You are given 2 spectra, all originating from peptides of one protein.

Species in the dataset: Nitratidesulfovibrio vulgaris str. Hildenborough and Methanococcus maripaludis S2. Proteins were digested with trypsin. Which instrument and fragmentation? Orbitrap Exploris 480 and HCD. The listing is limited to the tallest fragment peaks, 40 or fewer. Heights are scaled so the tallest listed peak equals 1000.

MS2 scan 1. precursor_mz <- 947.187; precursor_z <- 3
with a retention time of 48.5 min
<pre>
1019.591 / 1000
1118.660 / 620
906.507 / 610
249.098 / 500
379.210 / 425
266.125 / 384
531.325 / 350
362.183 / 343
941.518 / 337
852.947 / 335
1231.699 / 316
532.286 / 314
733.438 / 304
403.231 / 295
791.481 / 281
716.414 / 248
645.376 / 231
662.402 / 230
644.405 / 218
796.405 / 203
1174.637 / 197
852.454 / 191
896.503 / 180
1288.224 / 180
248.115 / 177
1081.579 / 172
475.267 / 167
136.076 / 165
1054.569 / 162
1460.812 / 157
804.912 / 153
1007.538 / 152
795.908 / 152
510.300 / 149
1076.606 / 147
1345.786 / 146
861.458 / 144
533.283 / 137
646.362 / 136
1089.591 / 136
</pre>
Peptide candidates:
- QHLLGLAYQGLNADNLVIDFIKANAK	0.99
Ions assigned: 136.08: immonium Y, 248.12: b2-H2O, 249.10: b2-NH3, 266.13: b2, 362.18: b3-NH3, 379.21: b3, 403.23: y4, 475.27: b4-NH3, 510.30: y9++, 531.33: y5, 532.29: b5-NH3, 644.41: y6, 645.38: b6-NH3, 662.40: b6, 716.41: b7-NH3, 733.44: b7, 791.48: y7, 795.91: b15-H2O++, 796.41: b15-NH3++, 804.91: b15++, 852.45: b16-H2O++, 852.95: b16-NH3++, 861.46: b16++, 896.50: b8, 906.51: y8, 941.52: prec-NH3+++, 1007.54: b9-NH3, 1019.59: y9, 1081.58: b10, 1089.59: y20++, 1118.66: y10, 1174.64: y22++, 1345.79: y12, 1460.81: y13

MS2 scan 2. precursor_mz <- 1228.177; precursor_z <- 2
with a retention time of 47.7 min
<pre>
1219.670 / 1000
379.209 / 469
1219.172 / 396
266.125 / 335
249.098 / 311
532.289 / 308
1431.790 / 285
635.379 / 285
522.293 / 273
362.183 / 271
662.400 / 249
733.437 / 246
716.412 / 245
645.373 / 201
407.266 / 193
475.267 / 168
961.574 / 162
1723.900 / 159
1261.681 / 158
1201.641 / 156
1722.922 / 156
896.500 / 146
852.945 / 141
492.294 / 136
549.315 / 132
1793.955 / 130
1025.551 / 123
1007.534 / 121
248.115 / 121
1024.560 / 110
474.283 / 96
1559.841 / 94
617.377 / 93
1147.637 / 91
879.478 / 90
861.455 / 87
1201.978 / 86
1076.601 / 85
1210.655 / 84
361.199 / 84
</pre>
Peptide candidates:
- QHLLGLAYQGLNADNLVIDFIK	0.99
Ions assigned: 248.12: b2-H2O, 249.10: b2-NH3, 266.13: b2, 361.20: b3-H2O, 362.18: b3-NH3, 379.21: b3, 407.27: y3, 474.28: b4-H2O, 475.27: b4-NH3, 492.29: b4, 522.29: y4, 532.29: b5-NH3, 549.32: b5, 635.38: y5, 645.37: b6-NH3, 662.40: b6, 716.41: b7-NH3, 733.44: b7, 852.95: b16-NH3++, 861.46: b16++, 879.48: b8-NH3, 896.50: b8, 961.57: y8, 1007.53: b9-NH3, 1024.56: b9, 1076.60: y9, 1147.64: y10, 1219.17: prec-H2O++, 1219.67: prec-NH3++, 1261.68: y11, 1431.79: y13, 1559.84: y14, 1722.92: y15, 1793.96: y16

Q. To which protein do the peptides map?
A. Methyl-coenzyme M reductase subunit beta (mcrB, Q6LWZ9, Methanococcus maripaludis).

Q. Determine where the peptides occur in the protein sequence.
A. QHLLGLAYQGLNADNLVIDFIK (236-257), QHLLGLAYQGLNADNLVIDFIKANAK (236-261).

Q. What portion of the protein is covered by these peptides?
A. 6% coverage, from 26 of 443 residues.